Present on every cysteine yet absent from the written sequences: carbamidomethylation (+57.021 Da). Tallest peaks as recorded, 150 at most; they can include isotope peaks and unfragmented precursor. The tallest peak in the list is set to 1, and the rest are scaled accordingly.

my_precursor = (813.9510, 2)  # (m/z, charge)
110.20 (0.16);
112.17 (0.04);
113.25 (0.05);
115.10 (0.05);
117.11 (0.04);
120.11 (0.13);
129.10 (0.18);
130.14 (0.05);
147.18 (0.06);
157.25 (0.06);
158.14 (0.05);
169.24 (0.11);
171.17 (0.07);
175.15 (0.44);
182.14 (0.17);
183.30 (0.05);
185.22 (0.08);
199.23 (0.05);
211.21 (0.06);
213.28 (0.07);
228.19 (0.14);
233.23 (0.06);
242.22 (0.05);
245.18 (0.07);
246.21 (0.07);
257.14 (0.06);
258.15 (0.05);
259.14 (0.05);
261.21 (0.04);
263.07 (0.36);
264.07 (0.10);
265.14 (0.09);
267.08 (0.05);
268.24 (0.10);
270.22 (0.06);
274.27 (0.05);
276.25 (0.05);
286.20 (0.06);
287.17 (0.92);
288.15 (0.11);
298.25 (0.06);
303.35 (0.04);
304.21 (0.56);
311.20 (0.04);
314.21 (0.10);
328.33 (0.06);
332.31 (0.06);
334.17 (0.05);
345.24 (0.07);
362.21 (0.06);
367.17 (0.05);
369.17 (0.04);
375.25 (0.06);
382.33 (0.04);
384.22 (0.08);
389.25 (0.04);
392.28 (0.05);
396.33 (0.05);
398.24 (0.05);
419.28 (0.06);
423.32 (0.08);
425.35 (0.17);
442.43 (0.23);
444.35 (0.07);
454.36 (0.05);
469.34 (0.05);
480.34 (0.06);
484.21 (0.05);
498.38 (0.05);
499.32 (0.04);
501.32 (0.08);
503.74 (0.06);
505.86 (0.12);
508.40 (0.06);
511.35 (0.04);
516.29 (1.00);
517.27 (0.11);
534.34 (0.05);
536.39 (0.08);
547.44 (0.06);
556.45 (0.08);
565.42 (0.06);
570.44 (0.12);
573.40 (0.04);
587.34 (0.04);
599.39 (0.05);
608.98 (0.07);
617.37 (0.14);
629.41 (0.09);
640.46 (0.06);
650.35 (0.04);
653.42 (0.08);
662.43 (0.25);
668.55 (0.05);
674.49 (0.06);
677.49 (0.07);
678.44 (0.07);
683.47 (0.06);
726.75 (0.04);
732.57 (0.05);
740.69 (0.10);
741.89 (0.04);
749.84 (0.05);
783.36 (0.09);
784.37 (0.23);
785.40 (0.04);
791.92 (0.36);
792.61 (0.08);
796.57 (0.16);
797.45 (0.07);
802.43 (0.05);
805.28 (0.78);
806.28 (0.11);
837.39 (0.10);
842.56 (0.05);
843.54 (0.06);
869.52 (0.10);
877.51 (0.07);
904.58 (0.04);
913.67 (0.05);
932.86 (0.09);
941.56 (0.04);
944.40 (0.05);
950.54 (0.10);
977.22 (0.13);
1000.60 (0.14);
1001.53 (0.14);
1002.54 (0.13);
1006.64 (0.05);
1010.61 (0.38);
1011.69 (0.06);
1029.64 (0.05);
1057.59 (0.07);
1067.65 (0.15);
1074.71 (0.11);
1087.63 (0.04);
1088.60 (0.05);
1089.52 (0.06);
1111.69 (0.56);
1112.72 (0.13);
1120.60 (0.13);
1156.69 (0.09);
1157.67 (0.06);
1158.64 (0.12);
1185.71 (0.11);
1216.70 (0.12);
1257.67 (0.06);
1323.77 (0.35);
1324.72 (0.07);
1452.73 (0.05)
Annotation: 175.15 y1 | 274.27 y2 | 276.25 a2 | 286.20 b2-H2O | 287.17 b2-NH3 | 304.21 b2 | 345.24 y3 | 384.22 b3-NH3 | 425.35 y4-NH3 | 442.43 y4 | 505.86 y9^2 | 516.29 b4 | 517.27 b4 isotope | 556.45 y10^2 | 570.44 y5 | 599.39 b5-H2O | 617.37 b5 | 662.43 y12^2 | 683.47 y6 | 740.69 y13^2 | 805.28 precursor-H2O^2 | 843.54 b7 | 913.67 y8 | 944.40 b8 | 1010.61 y9 | 1011.69 y9 isotope | 1057.59 b9 | 1111.69 y10 | 1112.72 y10 isotope | 1185.71 b10 | 1323.77 y12 | 1324.72 y12 isotope | 1452.73 b13
Candidate peptides:
1) FRPDTPETLKPAVR, 50%
2) FRPDTPETIKPAVR, 50%
Mass alone cannot separate the I and L versions.
Precursor neutral mass: 1625.887 Da

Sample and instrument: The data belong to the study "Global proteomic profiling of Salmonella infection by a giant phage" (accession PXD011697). For digestion, trypsin was used. MS used: Orbitrap Fusion Lumos. Fragment m/z values are accurate only to about 0.5.